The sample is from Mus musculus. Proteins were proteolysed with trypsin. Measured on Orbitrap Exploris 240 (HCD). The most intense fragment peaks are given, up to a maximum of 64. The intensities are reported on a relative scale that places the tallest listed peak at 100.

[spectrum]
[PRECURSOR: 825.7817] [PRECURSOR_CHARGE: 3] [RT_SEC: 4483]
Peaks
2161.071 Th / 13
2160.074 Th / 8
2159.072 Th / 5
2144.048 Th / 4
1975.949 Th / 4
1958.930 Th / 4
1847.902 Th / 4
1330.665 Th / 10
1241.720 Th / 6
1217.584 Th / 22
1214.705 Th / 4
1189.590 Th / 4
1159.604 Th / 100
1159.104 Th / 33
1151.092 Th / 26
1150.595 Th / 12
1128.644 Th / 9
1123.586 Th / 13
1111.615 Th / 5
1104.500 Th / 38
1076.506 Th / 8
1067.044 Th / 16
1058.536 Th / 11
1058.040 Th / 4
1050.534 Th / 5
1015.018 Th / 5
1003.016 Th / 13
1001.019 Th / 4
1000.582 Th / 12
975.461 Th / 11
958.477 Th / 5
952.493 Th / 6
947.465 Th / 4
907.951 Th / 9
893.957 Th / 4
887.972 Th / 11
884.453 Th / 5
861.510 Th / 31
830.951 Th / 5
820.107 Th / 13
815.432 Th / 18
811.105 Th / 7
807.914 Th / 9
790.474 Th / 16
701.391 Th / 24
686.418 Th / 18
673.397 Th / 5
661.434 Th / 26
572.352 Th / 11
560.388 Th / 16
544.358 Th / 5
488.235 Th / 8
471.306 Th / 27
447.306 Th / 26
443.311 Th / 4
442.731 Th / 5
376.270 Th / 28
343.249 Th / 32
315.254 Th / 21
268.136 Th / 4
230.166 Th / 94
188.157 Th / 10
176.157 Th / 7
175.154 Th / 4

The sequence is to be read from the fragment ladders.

Precursor neutral mass is 2474.323 Da (m/z 825.7817, charge state 3+).

Here is the y series, read from the C-terminus and starting from water plus a proton (19.018):
y1 376.270: +357.252 = K(+229.16)
y2 447.306: +71.036 = A
y3 560.388: +113.082 = L/I
y4 661.434: +101.046 = T
y5 790.474: +129.040 = E
y6 861.510: +71.036 = A
Last y ion to MH+: 1613.82 = residues not identified by this step

The b-ion series, read from the N-terminus, with a start of 1.007 (one proton):
b1 343.249: +342.242 = L/I with the terminal +229.16
b2 471.306: +128.057 = Q
b3 572.352: +101.046 = T
b4 701.391: +129.039 = E
b5 815.432: +114.041 = N
b6 975.461: +160.029 = C(+57.02)
b7 1104.500: +129.039 = E
b8 1217.584: +113.084 = L/I
b9 1330.665: +113.081 = L/I

The complement of y 861.510 lies 284.16 from b 1330.665: a gap that may be Q + R (this step gives no order)

Together the steps give [+229.1629]-LQTENC[+57.0215]ELL<284.16>AETLAK[+229.1629], with each open stretch written as its mass. Leu and Ile weigh the same, so both are written L.

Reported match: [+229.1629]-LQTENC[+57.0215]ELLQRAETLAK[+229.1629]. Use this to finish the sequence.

284.16 Da is QR, whose residues add up to 284.160.
The peptide's calculated mass is 2474.357 Da.

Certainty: 0.99
Assigned peaks:
| m/z | ion |
|---|---|
| 376.270 | y1 +K[+229.1629] |
| 447.306 | y2 +A |
| 560.388 | y3 +L |
| 661.434 | y4 +T |
| 790.474 | y5 +E |
| 861.510 | y6 +A |
| 686.418 | y10^2 |
| 830.951 | y12^2 +C[+57.0215]E |
| 887.972 | y13^2 +N |
| 952.493 | y14^2 +E |
| 1003.016 | y15^2 +T |
| 1067.044 | y16^2 +Q |
| 343.249 | b1 +[+229.1629]-L |
| 471.306 | b2 +Q |
| 572.352 | b3 +T |
| 701.391 | b4 +E |
| 815.432 | b5 +N |
| 975.461 | b6 +C[+57.0215] |
| 1104.500 | b7 +E |
| 1217.584 | b8 +L |
| 1330.665 | b9 +L |
| 807.914 | b11^2 +QR |
| 907.951 | b13^2 +AE |
| 958.477 | b14^2 +T |
| 1015.018 | b15^2 +L |
| 1050.534 | b16^2 +A |
| 1000.582 | y7-17 |
| 1128.644 | y8-17 |
| 1241.720 | y9-17 |
| 1058.040 | y16-18^2 |
| 1058.536 | y16-17^2 |
| 315.254 | a1 |
| 443.311 | a2 |
| 544.358 | a3 |
| 673.397 | a4 |
| 947.465 | a6 |
| 1076.506 | a7 |
| 1189.590 | a8 |
| 820.107 | precursor-17^3 |
| 230.166 | cleaved tag |